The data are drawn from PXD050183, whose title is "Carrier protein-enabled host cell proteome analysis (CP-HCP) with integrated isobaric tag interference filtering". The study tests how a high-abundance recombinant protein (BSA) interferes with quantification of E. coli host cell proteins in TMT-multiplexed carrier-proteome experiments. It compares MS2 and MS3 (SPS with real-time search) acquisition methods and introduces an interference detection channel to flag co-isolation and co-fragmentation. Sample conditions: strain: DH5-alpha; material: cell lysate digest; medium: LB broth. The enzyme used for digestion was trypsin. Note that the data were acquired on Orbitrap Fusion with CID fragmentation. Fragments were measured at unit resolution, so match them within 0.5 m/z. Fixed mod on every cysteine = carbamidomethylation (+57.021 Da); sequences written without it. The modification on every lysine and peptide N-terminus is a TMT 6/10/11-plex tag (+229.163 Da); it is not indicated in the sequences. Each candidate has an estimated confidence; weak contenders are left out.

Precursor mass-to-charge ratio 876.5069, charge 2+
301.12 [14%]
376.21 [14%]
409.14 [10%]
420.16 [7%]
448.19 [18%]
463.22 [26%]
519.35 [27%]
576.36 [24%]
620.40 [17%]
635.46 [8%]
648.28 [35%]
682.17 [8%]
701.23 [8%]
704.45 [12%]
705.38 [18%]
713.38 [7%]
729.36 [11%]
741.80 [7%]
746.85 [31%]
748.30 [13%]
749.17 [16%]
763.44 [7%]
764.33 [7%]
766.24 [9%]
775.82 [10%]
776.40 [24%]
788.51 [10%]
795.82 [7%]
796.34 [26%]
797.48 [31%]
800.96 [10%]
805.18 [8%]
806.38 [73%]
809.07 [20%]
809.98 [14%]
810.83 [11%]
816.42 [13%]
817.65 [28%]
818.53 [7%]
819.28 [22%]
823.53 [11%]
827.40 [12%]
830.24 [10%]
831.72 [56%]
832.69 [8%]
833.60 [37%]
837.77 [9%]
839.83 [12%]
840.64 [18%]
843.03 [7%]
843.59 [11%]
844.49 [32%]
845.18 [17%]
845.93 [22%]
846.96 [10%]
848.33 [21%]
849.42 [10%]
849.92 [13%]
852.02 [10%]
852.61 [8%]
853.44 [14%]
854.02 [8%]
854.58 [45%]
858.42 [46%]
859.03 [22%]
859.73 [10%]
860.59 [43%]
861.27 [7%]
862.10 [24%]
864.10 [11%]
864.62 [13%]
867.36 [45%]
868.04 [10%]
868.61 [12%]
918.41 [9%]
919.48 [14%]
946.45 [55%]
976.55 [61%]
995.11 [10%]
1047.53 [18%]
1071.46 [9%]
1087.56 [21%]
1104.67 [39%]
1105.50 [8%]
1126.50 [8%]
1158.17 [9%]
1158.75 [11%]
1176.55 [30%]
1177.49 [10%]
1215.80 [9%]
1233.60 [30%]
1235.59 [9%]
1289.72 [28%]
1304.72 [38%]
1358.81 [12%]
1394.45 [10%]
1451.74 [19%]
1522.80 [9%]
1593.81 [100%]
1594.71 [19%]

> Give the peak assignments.
y1 at 376.21; y2 at 463.22; y3 at 576.36; y4 at 705.38; y5 at 806.38; y6 at 919.48; y7 at 976.55; y8 at 1104.67; y9 at 1233.60; y10 at 1304.72; y11 at 1451.74; b1 at 301.12; b2 at 448.19; b3 at 519.35; b4 at 648.28; b5 at 776.40; b7 at 946.45; b8 at 1047.53; b9 at 1176.55; b10 at 1289.72; y8-NH3 at 1087.56; b6-NH3 at 816.42; a2 at 420.16; a4 at 620.40; a5 at 748.30; parent-H2O²⁺ at 867.36; y8 13C at 1105.50; b9 13C at 1177.49

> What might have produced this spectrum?
AFAEQGITELSK
Probability: 99%

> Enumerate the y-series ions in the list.
y1, y2, y3, y4, y5, y6, y7, y8, y9, y10 and y11.

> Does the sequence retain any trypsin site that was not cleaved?
Missed cleavages: none.

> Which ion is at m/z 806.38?
m/z 806.38 is due to y5, that is, the last 5 residues (TELSK), charge 1+.